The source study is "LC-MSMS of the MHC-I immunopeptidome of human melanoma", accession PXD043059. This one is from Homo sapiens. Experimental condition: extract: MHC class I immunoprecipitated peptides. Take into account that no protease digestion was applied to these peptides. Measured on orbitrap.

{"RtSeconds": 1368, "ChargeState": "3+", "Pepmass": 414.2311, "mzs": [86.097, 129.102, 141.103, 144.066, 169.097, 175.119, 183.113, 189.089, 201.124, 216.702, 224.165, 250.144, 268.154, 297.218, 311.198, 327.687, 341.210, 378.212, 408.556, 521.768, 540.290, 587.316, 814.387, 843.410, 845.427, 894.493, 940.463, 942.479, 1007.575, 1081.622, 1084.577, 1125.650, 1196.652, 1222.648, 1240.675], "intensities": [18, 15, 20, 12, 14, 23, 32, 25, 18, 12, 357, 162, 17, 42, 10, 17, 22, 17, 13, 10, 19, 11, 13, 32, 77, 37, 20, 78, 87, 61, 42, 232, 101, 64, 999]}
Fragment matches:
mz,ion
175.119,y1
327.687,y5^2
378.212,y6^2
1125.650,y9
587.316,b5
540.290,y4-NH3
894.493,y7-NH3
1007.575,y8-NH3
189.089,a2
408.556,prec-NH3^3
1240.675,prec
86.097,imm(L/I)
Best match: DTLRTPPRER
Certainty: 0.90
Mods: none
Elemental formula: C51H89N19O17
Error: +2.5 ppm
Intensity explained: 55%
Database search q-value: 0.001
From protein: Serine/arginine repetitive matrix protein 2 (SRRM2, Q9UQ35)
Residues: 1204-1213
Organism: Homo sapiens
Neutral mass: 1239.671 Da
Stretches of unproven order: T2-R4, P6-E9